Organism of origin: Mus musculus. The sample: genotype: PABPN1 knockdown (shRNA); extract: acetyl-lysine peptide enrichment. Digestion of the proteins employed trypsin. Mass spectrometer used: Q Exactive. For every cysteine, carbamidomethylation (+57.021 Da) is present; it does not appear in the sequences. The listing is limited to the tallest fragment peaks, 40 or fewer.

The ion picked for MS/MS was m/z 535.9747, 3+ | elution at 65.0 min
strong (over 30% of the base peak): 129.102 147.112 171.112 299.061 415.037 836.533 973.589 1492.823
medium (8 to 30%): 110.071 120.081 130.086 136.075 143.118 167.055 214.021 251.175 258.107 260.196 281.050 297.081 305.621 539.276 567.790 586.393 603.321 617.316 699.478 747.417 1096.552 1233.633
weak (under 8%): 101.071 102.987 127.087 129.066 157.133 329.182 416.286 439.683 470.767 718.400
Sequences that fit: {"IGAEVYHHLK[Acetyl]GVIK": "confident, 99%"}
Molecular formula: C75H120N20O19
Mass error: -1.0 ppm
Intensity explained: 53%
Bonds covered: 9 of 13
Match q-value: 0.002
Protein: Beta-enolase (Eno3, P21550)
Location: 184-197
Species: Mus musculus
Measured neutral mass: 1604.902 Da
Matched peaks: 101.071 is GA-CO internal, 110.071 is imm H, 129.066 is GA internal, 129.102 is y1-H2O, 130.086 is y1-NH3, 136.075 is imm Y, 143.118 is a2, 147.112 is y1, 171.112 is b2, 258.107 is GAE internal, 260.196 is y2, 416.286 is y4, 586.393 is y5, 699.478 is y6, 718.400 is y12²⁺, 836.533 is y7, 973.589 is y8, 1492.823 is y13